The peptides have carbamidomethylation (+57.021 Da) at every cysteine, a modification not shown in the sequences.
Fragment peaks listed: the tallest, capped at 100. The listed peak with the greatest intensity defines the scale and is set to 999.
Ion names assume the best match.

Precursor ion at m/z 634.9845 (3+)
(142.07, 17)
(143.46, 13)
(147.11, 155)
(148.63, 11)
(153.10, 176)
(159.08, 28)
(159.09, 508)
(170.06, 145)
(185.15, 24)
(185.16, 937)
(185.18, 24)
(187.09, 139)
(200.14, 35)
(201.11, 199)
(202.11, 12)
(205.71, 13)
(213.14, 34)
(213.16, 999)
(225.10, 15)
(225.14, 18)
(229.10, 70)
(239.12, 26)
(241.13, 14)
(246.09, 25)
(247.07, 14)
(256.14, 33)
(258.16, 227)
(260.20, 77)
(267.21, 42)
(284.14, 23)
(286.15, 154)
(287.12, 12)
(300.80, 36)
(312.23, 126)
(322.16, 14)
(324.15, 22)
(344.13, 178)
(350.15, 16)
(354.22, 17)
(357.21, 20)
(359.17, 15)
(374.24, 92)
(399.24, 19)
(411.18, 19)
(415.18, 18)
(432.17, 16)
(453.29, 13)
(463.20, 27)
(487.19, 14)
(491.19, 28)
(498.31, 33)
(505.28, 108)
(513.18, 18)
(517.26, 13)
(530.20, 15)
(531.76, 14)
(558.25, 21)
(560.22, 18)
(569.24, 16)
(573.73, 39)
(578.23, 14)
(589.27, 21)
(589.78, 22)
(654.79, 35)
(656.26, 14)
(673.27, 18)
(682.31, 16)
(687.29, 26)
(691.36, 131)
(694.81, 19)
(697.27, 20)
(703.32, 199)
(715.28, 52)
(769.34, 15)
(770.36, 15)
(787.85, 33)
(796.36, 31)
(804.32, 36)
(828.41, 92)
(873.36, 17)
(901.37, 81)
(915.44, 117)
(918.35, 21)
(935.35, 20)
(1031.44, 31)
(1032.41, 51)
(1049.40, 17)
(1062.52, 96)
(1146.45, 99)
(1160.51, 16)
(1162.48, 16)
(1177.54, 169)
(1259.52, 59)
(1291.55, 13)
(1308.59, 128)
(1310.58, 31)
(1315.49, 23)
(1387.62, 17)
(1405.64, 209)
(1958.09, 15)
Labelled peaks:
m/z 147.11: y1
m/z 159.09: Imm-W
m/z 185.16: a2
m/z 201.11: PM-CO internal
m/z 202.11: PM-CO internal 13C
m/z 213.16: b2
m/z 225.10: SH internal
m/z 229.10: PM internal
m/z 246.09: MN internal
m/z 247.07: MD internal
m/z 256.14: WP-CO internal
m/z 258.16: VW-CO internal
m/z 260.20: y2
m/z 284.14: WP internal
m/z 286.15: VW internal
m/z 312.23: b3
m/z 324.15: HW internal
m/z 344.13: PMD internal
m/z 357.21: y3-NH3
m/z 359.17: MNI internal
m/z 374.24: y3
m/z 399.24: LVW internal
m/z 411.18: SHW internal
m/z 415.18: WPM internal
m/z 432.17: WMN internal
m/z 487.19: DFSH internal
m/z 491.19: PMDF internal
m/z 498.31: b4
m/z 505.28: y4
m/z 530.20: WPMD internal
m/z 531.76: y8++
m/z 558.25: FSHW internal
m/z 589.27: y9++
m/z 654.79: y10++
m/z 691.36: y5
m/z 694.81: y11-NH3++
m/z 703.32: y11++
m/z 715.28: PMDFSH internal
m/z 787.85: y12-NH3++
m/z 796.36: y12++
m/z 828.41: y6
m/z 915.44: y7
m/z 1062.52: y8
m/z 1160.51: y9-NH3
m/z 1177.54: y9
m/z 1291.55: y10-NH3
m/z 1308.59: y10
m/z 1387.62: y11-H2O
m/z 1405.64: y11
Putative peptide: VLVWPMDFSHWMNIK [confident]
Modified residues: none
Molecular formula: C91H131N21O20S2
Intensity explained: 77%
Neutral mass: 1901.932 Da

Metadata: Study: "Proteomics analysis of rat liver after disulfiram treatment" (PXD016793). Taxonomy: Rattus norvegicus. Conditions of this sample: strain: Sprague-Dawley; material: liver; treatment: none (standard diet alone); dose: 0 mg/kg body weight; medium: standard diet; time: 12 weeks. Digest: trypsin. Instrument: Q Exactive; fragmentation: HCD.